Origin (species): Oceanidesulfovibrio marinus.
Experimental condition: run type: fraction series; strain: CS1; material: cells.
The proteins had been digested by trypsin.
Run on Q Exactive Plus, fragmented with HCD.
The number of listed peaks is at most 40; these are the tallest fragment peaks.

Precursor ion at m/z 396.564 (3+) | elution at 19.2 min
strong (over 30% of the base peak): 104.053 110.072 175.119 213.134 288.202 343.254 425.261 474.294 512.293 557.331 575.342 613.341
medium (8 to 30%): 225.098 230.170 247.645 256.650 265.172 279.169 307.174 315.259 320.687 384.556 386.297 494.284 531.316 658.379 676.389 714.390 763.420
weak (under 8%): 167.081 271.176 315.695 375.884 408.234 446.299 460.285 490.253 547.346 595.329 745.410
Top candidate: (+229.16)-LMTTSHIR
Probability: 99%
PTMs: a TMT 6/10/11-plex tag on the N-terminus
Molecular formula: C48[13C]4H91N14[15N]O14S
Theoretical neutral mass: 1186.6695 Da
Bonds covered: 7 of 7
Protein: Dissimilatory-type sulfite reductase subunit beta (dsrB, A0A6P1ZKV4)
Position in protein: 72-79
Species: Oceanidesulfovibrio marinus
Residues whose order the peaks leave open: none
Identified fragments:
175.119 y1 +R
288.202 y2 +I
425.261 y3 +H
213.134 y3^2
512.293 y4 +S
256.650 y4^2
613.341 y5 +T
307.174 y5^2
714.390 y6 +T
343.254 b1 +(+229.16)-L
474.294 b2 +M
575.342 b3 +T
676.389 b4 +T
763.420 b5 +S
271.176 y2-NH3
408.234 y3-NH3
494.284 y4-H2O
247.645 y4-H2O^2
595.329 y5-H2O
557.331 b3-H2O
658.379 b4-H2O
745.410 b5-H2O
315.259 a1
446.299 a2
547.346 a3
225.098 int SH
104.053 imm(M)
110.072 imm(H)
230.170 whole tag